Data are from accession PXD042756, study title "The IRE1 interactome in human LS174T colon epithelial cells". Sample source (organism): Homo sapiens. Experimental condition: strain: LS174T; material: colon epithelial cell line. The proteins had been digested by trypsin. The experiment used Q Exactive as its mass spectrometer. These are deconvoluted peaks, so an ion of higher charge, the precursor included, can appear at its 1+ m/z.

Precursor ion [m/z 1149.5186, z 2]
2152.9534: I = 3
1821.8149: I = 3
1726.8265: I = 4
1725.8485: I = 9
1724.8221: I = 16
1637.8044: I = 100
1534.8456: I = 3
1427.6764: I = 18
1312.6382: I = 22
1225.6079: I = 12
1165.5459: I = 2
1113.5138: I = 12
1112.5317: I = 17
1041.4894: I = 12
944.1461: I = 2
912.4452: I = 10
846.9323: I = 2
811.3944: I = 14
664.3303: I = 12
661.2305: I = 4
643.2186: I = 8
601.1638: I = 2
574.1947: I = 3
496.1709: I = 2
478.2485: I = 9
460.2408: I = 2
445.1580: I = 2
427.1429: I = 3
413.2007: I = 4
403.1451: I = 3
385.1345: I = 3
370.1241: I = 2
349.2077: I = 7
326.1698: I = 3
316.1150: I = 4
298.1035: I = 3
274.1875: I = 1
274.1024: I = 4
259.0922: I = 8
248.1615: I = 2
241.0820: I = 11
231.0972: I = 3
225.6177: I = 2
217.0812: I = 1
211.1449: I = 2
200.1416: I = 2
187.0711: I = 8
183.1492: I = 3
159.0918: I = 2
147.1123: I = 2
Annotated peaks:
147.11,y_1+
248.16,y_2+
349.21,y_3+
478.25,y_4+
664.33,y_5+
811.39,y_6+
912.45,y_7+
1041.49,y_8+
1112.53,y_9+
1225.61,y_10+
1312.64,y_11+
1427.68,y_12+
1637.80,y_14+
1724.82,y_15+
259.09,b_2+
445.16,b_4+
574.19,b_5+
661.23,b_6+
460.24,y_4-H2O+
241.08,b_2-H2O+
370.12,b_3-H2O+
427.14,b_4-H2O+
643.22,b_6-H2O+
231.10,a_2+
183.15,int PL-CO
187.07,int EG
211.14,int PL
217.08,int ES
274.10,int GES
298.10,int EEG-H2O
316.12,int EEG
326.17,int PLD
403.15,int EGES
413.20,int SPLD
159.09,Imm-W
Potential peptides:
  EEEGESPLDSLAETFWETTK	0.99
Modifications: none; Formula: C100H148N22O40; Error: +0.1 ppm; Intensity explained: 87%; Bonds covered: 16 of 19; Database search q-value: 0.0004; Protein match: Tripeptidyl-peptidase 2 (TPP2, P29144); Residues: 1153-1172; Residues the ladder does not order: E3-G4, P7-L8